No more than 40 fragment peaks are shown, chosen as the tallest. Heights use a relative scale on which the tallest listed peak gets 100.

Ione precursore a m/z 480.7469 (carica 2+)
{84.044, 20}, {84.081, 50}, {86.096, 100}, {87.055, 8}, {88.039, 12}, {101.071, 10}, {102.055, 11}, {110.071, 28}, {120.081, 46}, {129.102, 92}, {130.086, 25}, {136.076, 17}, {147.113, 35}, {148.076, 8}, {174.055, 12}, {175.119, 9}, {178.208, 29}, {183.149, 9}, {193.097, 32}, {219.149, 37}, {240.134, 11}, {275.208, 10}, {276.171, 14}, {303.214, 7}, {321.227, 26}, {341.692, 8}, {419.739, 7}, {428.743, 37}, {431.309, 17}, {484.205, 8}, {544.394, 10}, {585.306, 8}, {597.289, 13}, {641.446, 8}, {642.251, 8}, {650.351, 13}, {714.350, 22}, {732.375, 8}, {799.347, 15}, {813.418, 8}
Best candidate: FVEYM[+15.9949]KK
Match confidence: confident
Modifications: oxidation on M5
Theoretical neutral mass: 959.4786 Da
Precursor mass error: +0.6 ppm
Explained intensity: 46%
Stretches of unproven order: Y4-M5
Assignments: 129.10 -> y1-H2O, 84.08 -> immonium K-NH3, 120.08 -> immonium F, 219.15 -> a2, 147.11 -> y1, 130.09 -> y1-NH3, 714.35 -> y5, 84.04 -> immonium E-H2O, 136.08 -> immonium Y, 650.35 -> y5-CH4SO, 102.06 -> immonium E, 275.21 -> y2, 813.42 -> y6, 585.31 -> y4

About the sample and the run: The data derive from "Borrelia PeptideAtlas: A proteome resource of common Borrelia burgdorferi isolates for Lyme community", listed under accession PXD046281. The specimen is from Borreliella burgdorferi. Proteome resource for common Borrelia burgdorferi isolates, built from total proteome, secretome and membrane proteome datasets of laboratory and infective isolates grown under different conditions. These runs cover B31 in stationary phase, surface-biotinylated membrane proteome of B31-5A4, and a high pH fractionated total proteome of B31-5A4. Conditions of this sample: run type: fraction series; strain: B31-5A4; extract: total proteome, high pH reversed-phase fractionation; fraction: fraction 8.